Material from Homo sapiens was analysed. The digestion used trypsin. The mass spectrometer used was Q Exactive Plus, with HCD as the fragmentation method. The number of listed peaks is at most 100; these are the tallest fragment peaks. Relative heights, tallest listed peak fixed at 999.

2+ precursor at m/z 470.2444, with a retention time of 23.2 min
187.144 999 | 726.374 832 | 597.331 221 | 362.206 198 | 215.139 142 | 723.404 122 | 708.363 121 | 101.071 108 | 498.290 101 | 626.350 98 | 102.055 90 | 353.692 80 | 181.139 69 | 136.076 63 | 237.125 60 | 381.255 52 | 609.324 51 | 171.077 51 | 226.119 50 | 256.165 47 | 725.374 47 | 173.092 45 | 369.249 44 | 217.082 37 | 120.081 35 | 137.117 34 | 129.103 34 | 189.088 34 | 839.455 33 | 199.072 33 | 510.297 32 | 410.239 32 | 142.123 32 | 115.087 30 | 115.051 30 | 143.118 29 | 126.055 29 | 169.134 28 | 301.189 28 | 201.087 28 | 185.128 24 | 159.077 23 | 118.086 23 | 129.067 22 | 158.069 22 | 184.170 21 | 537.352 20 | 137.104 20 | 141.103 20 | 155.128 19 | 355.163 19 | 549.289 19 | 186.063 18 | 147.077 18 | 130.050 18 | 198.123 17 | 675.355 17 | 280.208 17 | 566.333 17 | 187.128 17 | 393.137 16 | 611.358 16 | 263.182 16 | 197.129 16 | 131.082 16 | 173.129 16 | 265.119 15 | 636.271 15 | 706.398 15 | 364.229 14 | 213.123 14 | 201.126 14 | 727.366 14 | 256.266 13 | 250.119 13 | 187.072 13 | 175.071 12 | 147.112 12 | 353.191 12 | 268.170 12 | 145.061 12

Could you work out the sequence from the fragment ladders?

The precursor ion at m/z 470.2444 carries charge 2+, so its neutral mass is 938.474 Da.

y series, C-terminal end first, starting from the mass of water plus a proton (19.018):
y1 185.128: +166.110 = R(+10.01)
y2 256.165: +71.037 = A
y3 369.249: +113.084 = L/I
y4 498.290: +129.041 = E
y5 626.350: +128.060 = Q
y6 723.404: +97.054 = P
Step from the final y ion to the whole peptide (MH+): 216.08 = possibly C + L/I, or D + T, or E + S (order not shown)

Combined: {216.08}PQELAR[+10.0083]. These steps give only the mass of each gap. Leu and Ile weigh the same, so both are written L.

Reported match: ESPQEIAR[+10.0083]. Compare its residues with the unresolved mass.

216.08: ES, 216.075 by calculation
Its calculated mass is 938.470 Da, and the precursor gives 938.474.

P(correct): 99%
Peak labels: imm. Q 101.071, a1+ 102.055, y1+ 185.128, a2+ 189.088, b2-H2O+ 199.072, b2+ 217.082, y2+ 256.165, y6-NH3++ 353.692, y6++ 362.206, y3+ 369.249, y4+ 498.290, y5-NH3+ 609.324, y5+ 626.350, y6+ 723.404